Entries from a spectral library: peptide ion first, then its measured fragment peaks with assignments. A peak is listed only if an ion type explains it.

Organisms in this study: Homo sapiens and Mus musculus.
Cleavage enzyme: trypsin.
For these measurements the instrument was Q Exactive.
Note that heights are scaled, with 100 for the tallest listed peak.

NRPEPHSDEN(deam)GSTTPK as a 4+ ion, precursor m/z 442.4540
(129.103) 69 (y1-18)
(130.087) 20 (y1-17)
(147.113) 37 (y1)
(226.155) 18 (y2-18)
(235.118) 11 (int PH)
(244.166) 100 (y2)
(254.126) 14 (b2-17)
(271.151) 20 (b2)
(286.656) 7 (y6-18^2+)
(345.214) 28 (y3)
(366.183) 17 (b6^2+)
(409.700) 12 (b7^2+)
(437.176) 9 (int PHSD)
(446.262) 23 (y4)
(458.206) 18 (b8-18^2+)
(467.213) 84 (b8^2+)
(469.256) 9 (a4)
(497.247) 76 (b4)
(522.732) 10 (b9-18^2+)
(531.735) 65 (b9^2+)
(533.296) 20 (y5)
(572.307) 11 (y6-18)
(589.248) 29 (b10^2+)
(590.319) 16 (y6)
(594.300) 15 (b5)
(608.758) 10 (b11-18^2+)
(617.759) 24 (b11^2+)
(731.361) 17 (b6)
Assignment confidence: secure